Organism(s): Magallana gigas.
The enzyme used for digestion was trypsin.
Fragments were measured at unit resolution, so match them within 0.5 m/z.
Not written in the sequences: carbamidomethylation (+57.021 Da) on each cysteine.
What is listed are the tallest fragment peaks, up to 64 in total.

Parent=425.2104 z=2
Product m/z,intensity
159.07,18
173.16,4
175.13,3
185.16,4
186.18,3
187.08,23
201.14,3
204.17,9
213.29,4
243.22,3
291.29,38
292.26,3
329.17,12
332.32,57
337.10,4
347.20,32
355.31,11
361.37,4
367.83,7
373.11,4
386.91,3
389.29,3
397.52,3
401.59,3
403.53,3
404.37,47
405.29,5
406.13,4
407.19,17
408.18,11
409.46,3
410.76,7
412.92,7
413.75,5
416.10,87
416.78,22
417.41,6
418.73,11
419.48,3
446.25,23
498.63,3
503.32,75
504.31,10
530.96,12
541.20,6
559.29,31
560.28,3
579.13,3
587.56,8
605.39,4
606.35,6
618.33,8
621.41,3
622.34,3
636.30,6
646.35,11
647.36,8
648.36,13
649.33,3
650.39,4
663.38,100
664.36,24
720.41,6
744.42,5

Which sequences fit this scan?
DACVISGK
How sure: near certain

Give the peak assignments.
y2+: 204.17
y3+: 291.29
y4+: 404.37
y5+: 503.32
y6+: 663.38
y6++: 332.32
b2+: 187.08
b3+: 347.20
b4+: 446.25
b5+: 559.29
b6+: 646.35
b3-H2O+: 329.17
b5-H2O+: 541.20
a2+: 159.07
a6+: 618.33
p-H2O++: 416.10
y4+ isotope: 405.29
y5+ isotope: 504.31
b5+ isotope: 560.28
y6+ isotope: 664.36

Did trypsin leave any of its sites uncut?
There are none.

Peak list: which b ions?
b2, b3, b4, b5 and b6.

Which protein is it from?
Transmembrane 9 superfamily member (CGI_10008014, K1P7L5), residues 173 to 180 (other genes whose proteins hold it: 1).

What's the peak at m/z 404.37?
The signal at m/z 404.37 is annotated y4+: the last 4 residues (ISGK), charge 1+.